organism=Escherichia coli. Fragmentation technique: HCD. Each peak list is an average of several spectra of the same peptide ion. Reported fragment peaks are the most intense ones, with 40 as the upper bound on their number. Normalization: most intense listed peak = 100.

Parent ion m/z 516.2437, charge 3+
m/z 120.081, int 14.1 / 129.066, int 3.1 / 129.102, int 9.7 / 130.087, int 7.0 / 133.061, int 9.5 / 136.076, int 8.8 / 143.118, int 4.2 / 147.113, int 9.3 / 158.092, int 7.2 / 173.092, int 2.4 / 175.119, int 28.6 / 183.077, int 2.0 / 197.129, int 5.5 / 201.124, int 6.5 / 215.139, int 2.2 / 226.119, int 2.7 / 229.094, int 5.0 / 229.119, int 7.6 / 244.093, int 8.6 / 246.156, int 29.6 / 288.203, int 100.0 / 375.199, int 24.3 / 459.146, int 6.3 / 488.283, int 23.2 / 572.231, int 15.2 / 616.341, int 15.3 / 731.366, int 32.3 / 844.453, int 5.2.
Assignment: LDNNDMIDQLEAR [0.99]
PTMs: none
Elemental formula: C62H103N19O25S
Theoretical neutral mass: 1545.7093 Da
Explained intensity: 54%
Bonds covered: 9 of 12
Source protein: 4-hydroxy-3-methylbut-2-en-1-yl diphosphate synthase (flavodoxin) (ispG, P62620)
Location: 339-351
Residues whose order the peaks leave open: L1-D2, N3-D5
Fragment annotation: {"158.092": "y1-NH3", "175.119": "y1", "201.124": "a2", "229.094": "internal-NN", "229.119": "b2", "244.093": "internal-DQ", "246.156": "y2", "375.199": "y3", "459.146": "internal-DNND", "488.283": "y4", "572.231": "b5", "616.341": "y5", "731.366": "y6", "844.453": "y7"}